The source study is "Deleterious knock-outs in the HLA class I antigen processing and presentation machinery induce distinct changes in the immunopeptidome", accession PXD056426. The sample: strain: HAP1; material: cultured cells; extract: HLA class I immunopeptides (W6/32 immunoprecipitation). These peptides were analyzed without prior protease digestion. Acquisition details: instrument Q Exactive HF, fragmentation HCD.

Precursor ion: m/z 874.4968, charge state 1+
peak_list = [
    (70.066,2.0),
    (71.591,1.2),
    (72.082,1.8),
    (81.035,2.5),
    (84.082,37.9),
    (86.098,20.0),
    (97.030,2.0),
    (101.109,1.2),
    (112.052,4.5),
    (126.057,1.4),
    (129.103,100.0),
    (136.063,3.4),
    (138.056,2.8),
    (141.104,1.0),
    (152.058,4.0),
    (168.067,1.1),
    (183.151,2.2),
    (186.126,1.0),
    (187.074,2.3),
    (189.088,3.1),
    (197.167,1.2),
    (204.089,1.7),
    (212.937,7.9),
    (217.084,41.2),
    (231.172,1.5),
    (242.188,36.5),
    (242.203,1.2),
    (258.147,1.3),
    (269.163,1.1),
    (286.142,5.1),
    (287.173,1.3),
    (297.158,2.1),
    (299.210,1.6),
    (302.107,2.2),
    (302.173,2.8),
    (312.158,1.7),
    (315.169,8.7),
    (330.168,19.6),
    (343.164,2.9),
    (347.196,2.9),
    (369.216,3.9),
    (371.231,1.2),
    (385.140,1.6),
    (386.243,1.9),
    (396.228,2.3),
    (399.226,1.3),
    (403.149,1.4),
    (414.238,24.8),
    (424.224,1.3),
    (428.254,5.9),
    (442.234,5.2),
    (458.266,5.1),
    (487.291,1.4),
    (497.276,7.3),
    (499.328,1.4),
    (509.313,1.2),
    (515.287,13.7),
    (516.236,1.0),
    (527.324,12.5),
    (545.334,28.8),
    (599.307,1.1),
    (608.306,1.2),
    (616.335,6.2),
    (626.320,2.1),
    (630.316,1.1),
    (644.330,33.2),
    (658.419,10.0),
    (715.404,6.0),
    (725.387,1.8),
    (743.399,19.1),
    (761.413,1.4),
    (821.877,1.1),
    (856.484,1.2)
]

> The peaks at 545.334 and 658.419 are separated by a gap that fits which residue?
Here the gap is 113.085, a match for leucine or isoleucine (L/I) with its residue mass of 113.084.

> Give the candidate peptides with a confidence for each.
SEIKGEVL (almost certain)

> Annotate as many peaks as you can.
[(231.172, "y2"), (545.334, "y5"), (658.419, "y6"), (217.084, "b2"), (330.168, "b3"), (458.266, "b4"), (515.287, "b5"), (644.330, "b6"), (743.399, "b7"), (399.226, "y4-18"), (527.324, "y5-18"), (497.276, "b5-18"), (626.320, "b6-18"), (725.387, "b7-18"), (189.088, "a2"), (302.173, "a3"), (487.291, "a5"), (616.335, "a6"), (715.404, "a7"), (856.484, "parent-18"), (186.126, "internal KG"), (187.074, "internal GE"), (242.188, "internal IK"), (286.142, "internal GEV"), (297.158, "internal KGE-18"), (299.210, "internal IKG"), (315.169, "internal KGE"), (371.231, "internal EIK"), (414.238, "internal KGEV"), (428.254, "internal EIKG"), (72.082, "immonium V"), (84.082, "immonium K-17"), (86.098, "immonium L/I"), (101.109, "immonium K")]

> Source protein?
Protein OS-9 (OS9, Q13438), residues 136 to 143.

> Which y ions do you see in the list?
y2, y5 and y6.